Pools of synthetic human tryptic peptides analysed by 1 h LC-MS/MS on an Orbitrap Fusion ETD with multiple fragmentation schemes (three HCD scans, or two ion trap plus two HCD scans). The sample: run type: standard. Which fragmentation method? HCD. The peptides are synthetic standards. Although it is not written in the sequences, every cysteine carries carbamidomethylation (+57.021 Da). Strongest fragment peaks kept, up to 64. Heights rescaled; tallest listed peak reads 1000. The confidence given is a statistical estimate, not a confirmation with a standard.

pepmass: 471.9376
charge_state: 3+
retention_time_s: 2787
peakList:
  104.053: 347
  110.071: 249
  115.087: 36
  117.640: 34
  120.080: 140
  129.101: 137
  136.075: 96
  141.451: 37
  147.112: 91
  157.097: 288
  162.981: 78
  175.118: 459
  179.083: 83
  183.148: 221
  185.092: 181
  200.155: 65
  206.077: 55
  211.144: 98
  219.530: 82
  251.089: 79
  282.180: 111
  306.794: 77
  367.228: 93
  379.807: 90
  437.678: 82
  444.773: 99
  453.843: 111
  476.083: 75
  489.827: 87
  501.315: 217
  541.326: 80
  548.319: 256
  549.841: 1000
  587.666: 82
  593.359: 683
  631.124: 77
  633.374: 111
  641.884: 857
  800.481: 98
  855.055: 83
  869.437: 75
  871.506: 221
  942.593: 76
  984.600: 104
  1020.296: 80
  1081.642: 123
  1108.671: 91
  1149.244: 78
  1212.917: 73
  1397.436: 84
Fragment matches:
104.053 → imm(M)
136.075 → imm(Y)
157.097 → internal PS-CO
175.118 → y1
183.148 → internal PL-CO
185.092 → internal PS
211.144 → internal PL
282.180 → internal PLA
444.773 → y7^2
501.315 → y8^2
541.326 → y9-NH3^2
548.319 → y4
549.841 → y9^2
593.359 → y10^2
633.374 → y11-NH3^2
641.884 → y11^2
800.481 → y6-NH3
871.506 → y7-NH3
984.600 → y8-NH3
1081.642 → y9-NH3
Best candidate: MPSPLALRPYLR
Confidence: 0.99
Other candidates: n/a
Formula: C65H108N18O15S; Mass error: -3.7 ppm; Bond coverage: 7 of 11